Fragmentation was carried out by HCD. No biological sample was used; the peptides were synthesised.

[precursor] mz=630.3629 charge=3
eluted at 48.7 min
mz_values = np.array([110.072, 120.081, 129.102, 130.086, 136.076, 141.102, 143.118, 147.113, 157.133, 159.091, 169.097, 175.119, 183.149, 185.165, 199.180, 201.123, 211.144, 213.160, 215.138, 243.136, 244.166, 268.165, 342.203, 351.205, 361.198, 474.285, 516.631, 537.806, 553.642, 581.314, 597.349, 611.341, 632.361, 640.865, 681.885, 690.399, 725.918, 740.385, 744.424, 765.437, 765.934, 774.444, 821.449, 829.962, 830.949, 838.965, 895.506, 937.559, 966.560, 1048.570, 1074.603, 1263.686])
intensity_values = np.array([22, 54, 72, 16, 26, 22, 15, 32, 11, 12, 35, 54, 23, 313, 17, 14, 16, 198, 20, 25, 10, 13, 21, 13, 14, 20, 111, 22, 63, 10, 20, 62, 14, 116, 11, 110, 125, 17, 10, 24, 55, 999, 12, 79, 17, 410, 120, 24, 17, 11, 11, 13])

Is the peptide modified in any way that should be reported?
Negative.

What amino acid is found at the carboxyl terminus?
R, arginine.

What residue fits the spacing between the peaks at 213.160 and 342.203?
The observed gap, 129.043, agrees with the residue mass of glutamate (E), 129.043.

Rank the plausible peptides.
#1 VLEPAVSARLLEHLWR (99%)

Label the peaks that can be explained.
y13++ (774.44); y14++ (838.97); a2+ (185.17); b2+ (213.16); y12++ (725.92); y15++ (895.51); y10++ (640.87); y13+++ (516.63); y11++ (690.40); y14-H2O++ (829.96); y4+ (611.34); y13-NH3++ (765.93); y1+ (175.12); PA internal (169.10); LE internal (243.14); y13-H2O++ (765.44); imm(H) (110.07); PA-CO internal (141.10); b3+ (342.20); y3+ (474.29); y9++ (597.35); LE-CO internal (215.14); y5+ (740.39); y7+ (966.56); y2+ (361.20); y10-NH3+ (1263.69); PAV internal (268.17); imm(W) (159.09); y11-NH3++ (681.89)